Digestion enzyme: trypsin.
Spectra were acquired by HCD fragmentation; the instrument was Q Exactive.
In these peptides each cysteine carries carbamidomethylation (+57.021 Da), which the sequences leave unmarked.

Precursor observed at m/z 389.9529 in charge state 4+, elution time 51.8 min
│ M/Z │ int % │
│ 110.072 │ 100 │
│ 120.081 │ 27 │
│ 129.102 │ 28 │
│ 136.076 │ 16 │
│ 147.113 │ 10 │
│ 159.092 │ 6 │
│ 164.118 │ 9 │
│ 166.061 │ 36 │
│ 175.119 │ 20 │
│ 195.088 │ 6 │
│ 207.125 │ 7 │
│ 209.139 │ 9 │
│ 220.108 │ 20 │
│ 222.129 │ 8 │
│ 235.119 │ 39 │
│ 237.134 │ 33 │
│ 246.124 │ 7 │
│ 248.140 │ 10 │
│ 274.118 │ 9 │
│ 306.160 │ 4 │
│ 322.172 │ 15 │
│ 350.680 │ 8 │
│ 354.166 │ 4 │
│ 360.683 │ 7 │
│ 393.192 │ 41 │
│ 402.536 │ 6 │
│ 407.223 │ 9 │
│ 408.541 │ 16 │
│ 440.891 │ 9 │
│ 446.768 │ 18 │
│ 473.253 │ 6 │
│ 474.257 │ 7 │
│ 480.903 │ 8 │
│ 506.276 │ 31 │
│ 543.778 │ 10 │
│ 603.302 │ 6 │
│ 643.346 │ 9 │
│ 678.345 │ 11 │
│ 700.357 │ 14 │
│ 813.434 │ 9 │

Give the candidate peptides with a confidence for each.
VHPHSWLGHISMR
Estimated confidence: almost certain, 99%
Lower-ranked matches: -

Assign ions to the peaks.
  110.072 imm H
  393.192 y3
  235.119 int. HP
  237.134 b2
  506.276 y4
  175.119 y1
  408.541 y10+++
  322.172 y5++
  700.357 y6
  543.778 y9++
  440.891 y11+++
  209.139 a2
  407.223 y7++
  813.434 y7
  274.118 int. SW
  350.680 y6++
  207.125 int. HP-CO
  246.124 int. SW-CO
  159.092 imm W
  195.088 int. GH
  603.302 y10-H2O++
  306.160 y2